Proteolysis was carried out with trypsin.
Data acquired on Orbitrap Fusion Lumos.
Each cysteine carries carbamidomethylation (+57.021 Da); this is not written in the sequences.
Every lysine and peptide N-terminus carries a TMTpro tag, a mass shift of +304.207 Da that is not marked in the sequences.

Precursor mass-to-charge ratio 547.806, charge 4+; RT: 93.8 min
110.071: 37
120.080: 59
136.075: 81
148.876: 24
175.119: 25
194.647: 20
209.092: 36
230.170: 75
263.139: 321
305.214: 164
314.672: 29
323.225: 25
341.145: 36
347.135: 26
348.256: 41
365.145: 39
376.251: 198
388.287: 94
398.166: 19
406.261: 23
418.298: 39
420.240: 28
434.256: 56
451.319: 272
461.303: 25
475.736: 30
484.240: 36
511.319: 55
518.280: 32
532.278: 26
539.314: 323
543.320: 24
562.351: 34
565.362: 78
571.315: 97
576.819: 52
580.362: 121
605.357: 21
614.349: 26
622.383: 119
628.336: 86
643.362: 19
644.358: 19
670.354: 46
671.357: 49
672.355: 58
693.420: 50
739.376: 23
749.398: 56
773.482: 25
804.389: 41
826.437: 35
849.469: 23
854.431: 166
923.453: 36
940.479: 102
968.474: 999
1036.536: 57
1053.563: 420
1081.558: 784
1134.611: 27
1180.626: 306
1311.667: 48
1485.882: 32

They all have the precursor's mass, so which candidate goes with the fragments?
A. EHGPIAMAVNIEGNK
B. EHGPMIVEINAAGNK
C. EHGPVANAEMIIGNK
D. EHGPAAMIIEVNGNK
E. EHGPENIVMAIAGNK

EHGPENIVMAIAGNK, candidate E.

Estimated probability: 99%
Peak labels: 110.07 is immonium H; 305.21 is intact tag; 314.67 is b3++; 341.15 is int(PEN); 398.17 is int(GPEN); 406.26 is a1; 434.26 is b1; 451.32 is y1; 475.74 is b6-H2O++; 532.28 is b7-H2O++; 543.32 is a2; 565.36 is y2; 571.32 is b2; 605.36 is y3-NH3; 622.38 is y3; 628.34 is b3; 693.42 is y4; 826.44 is a5; 854.43 is b5; 940.48 is a6; 968.47 is b6; 1053.56 is a7; 1081.56 is b7; 1180.63 is b8; 1311.67 is b9